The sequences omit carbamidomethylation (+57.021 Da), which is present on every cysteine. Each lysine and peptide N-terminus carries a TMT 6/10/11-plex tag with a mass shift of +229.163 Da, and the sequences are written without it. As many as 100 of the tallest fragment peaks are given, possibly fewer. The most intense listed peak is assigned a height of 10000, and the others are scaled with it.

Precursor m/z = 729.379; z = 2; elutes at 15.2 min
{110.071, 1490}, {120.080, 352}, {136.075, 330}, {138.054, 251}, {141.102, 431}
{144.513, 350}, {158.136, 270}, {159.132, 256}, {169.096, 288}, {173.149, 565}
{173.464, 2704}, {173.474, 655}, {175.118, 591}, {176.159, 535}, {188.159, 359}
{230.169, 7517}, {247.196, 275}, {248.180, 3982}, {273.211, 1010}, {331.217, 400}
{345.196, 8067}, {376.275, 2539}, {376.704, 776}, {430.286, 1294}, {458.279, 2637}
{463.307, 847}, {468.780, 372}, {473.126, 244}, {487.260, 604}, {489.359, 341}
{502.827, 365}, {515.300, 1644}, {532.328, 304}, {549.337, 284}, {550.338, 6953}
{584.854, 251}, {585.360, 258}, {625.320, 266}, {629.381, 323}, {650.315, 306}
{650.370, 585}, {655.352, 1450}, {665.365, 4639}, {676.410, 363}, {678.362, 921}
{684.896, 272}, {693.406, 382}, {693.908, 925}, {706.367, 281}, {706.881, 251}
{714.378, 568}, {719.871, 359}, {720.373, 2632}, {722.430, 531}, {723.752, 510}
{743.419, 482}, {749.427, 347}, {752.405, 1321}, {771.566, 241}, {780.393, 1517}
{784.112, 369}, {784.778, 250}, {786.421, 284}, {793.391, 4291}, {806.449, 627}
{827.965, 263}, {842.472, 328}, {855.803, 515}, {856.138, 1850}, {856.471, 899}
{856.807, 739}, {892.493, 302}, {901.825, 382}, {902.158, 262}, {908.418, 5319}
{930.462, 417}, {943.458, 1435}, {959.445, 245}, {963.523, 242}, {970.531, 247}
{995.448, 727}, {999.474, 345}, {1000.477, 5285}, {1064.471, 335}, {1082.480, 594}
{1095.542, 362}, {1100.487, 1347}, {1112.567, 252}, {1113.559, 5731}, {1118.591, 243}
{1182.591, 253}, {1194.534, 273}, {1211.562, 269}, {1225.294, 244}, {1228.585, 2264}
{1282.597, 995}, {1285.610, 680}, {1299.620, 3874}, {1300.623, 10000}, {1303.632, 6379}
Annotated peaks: 376.275 (y1) | 463.307 (y2) | 550.338 (y3) | 665.365 (y4) | 780.393 (y5) | 943.458 (y6) | 1000.477 (y7) | 1113.559 (y8) | 345.196 (b1) | 458.279 (b2) | 515.300 (b3) | 678.362 (b4) | 793.391 (b5) | 908.418 (b6) | 995.448 (b7) | 1082.480 (b8) | 532.328 (y3-18) | 1095.542 (y8-18) | 1064.471 (b8-18) | 430.286 (a2) | 650.370 (a4) | 720.373 (parent-18^2) | 136.075 (imm(Y)) | 230.169 (whole tag)
Proposed sequence: DIGYDDSSK (99%)
Modified residues: only the fixed ones
Chemical formula: C57[13C]8H102N12[15N]2O23
Monoisotopic mass: 1456.7451 Da
Share of listed intensity explained: 51%
Bond coverage: 8 of 8
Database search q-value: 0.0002
Protein: S-adenosylmethionine synthase (CTHT_0009260, G0S098)
Order taken from the database: none

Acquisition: Sample organism: Thermochaetoides thermophila. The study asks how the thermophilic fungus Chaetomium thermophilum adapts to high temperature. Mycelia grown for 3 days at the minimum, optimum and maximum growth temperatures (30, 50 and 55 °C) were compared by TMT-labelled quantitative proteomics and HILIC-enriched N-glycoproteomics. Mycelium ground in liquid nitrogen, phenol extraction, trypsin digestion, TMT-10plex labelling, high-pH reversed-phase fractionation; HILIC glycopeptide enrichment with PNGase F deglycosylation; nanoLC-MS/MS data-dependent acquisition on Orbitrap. Digest: trypsin. Spectra were acquired by HCD fragmentation; the instrument was Q Exactive Plus.